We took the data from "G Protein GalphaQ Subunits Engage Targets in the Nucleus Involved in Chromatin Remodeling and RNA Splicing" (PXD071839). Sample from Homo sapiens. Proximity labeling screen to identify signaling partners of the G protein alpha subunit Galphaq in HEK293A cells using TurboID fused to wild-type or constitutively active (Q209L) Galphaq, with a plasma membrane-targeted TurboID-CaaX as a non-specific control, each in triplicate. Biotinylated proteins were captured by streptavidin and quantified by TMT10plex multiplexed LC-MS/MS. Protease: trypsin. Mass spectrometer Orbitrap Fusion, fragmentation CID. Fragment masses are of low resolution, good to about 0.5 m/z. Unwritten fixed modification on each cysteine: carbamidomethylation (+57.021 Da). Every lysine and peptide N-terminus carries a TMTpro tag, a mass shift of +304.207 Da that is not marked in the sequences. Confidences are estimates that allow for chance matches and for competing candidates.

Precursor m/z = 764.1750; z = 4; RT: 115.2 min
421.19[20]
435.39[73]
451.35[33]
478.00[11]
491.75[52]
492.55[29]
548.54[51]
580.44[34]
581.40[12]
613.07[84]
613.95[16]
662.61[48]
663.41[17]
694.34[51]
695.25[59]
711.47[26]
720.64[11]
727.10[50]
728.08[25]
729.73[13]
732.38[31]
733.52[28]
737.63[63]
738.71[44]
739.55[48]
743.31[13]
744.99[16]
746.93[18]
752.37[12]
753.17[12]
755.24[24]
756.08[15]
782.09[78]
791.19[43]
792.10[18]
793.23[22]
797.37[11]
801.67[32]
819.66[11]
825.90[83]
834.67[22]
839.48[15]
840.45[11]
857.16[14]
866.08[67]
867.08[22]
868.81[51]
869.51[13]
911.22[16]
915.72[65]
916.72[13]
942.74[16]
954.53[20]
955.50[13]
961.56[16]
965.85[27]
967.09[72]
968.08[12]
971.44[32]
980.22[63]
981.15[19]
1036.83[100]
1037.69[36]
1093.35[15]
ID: AIQDHLLEVEQSKDQMEK
Confidence: confident
Molecular formula: C114[13C]21H224N28[15N]6O42S | Calculated monoisotopic mass: 3052.6685 Da | Precursor error: +0.8 ppm | Backbone bonds with an ion: 14 of 17 | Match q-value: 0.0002 | Source protein: Nucleoprotein TPR (TPR, P12270) | Location: 323-340 | Measured neutral mass: 3052.671 Da
Assigned peaks:
435.39,b5^2+
451.35,y1
478.00,y5^2+
491.75,b6^2+
548.54,b7^2+
580.44,y2
581.40,y2 isotope
613.07,b8^2+
662.61,b9^2+
711.47,y3
727.10,b10^2+
732.38,b4
737.63,y7^2+
782.09,b15^3+ or b11-H2O^2+
791.19,b11^2+
801.67,y8^2+
834.67,b12^2+
839.48,y4
840.45,y4 isotope
866.08,y9^2+
869.51,b5
915.72,y10^2+
954.53,y5
955.50,y5 isotope
980.22,y11^2+
1036.83,y12^2+
1093.35,y13^2+